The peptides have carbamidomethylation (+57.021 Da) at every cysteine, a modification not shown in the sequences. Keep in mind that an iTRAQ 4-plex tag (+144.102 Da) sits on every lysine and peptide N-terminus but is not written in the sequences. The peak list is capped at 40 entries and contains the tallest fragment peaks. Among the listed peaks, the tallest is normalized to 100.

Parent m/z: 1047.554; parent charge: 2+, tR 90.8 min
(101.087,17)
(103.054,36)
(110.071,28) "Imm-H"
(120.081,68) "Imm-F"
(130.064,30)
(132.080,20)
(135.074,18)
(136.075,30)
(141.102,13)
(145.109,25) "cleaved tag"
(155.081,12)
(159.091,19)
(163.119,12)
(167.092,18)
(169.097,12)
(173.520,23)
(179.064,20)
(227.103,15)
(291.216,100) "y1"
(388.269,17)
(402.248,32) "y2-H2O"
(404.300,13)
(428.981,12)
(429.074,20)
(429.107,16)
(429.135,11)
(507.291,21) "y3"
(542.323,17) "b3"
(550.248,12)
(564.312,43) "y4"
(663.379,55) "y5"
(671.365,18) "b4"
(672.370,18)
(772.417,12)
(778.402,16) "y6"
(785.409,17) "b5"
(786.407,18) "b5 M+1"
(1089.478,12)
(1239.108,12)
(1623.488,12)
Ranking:
1. HFLENLVTAFDVGSEK (confidence 0.99)
Modifications: only the fixed ones; Calculated mass: 2093.1037 Da; Explained intensity: 50%; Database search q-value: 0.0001; Protein: Collagen alpha-1(XIV) chain (COL14A1, Q05707); Residues: 179-194; Stretches of unproven order: H1-L3, L6-F10, S14-E15

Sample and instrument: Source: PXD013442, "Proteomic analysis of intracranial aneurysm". Organism(s): Homo sapiens. Conditions of this sample: material: brain vessel tissue; groups in itraq mix: control and three intracranial aneurysm subgroups (pooled). Cleaved with trypsin. Instrument: LTQ Orbitrap; fragmentation: HCD.